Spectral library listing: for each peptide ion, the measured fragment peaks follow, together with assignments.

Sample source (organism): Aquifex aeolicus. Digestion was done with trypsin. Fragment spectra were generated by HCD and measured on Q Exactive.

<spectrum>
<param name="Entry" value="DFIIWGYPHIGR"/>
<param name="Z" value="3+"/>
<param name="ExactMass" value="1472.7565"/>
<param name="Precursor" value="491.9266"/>
<mz>159.092 170.060 175.086 175.119 187.087 187.144 193.097 197.129 199.087 199.180 201.123 215.139 227.082 227.175 228.133 232.141 233.164 235.107 240.135 241.645 244.107 260.198 263.103 272.175 290.171 300.171 324.042 345.224 348.194 357.192 371.703 376.186 376.228 379.172 400.218 402.984 406.584 407.173 420.991 478.676 482.282 484.739 561.299 562.309 579.336 596.265 609.316 742.397 799.419 906.222 985.497 987.517 1044.632</mz>
<intensity>336 30 91 111 43 77 80 37 28 205 38 42 34 48 32 112 30 1000 51 51 170 29 610 149 205 112 45 79 39 108 47 169 31 38 40 30 28 51 135 32 87 364 39 46 787 34 38 103 706 37 316 47 38</intensity>
<annotation>"Imm-W" "" "" "y1+" "" "" "" "" "" "int II-CO" "" "" "" "int II" "" "y2+" "" "a2+" "" "y4++" "int WG" "" "b2+" "int IW-CO" "y5++" "int IW" "" "y3+" "a3+" "int IWG" "y6++" "b3+" "" "" "" "" "" "int WGY" "" "" "y4+" "y8-NH3++" "" "y5-NH3+" "y5+" "" "" "y6+" "y7+" "" "y8+" "" ""</annotation>
</spectrum>
Reliability: secure, 99%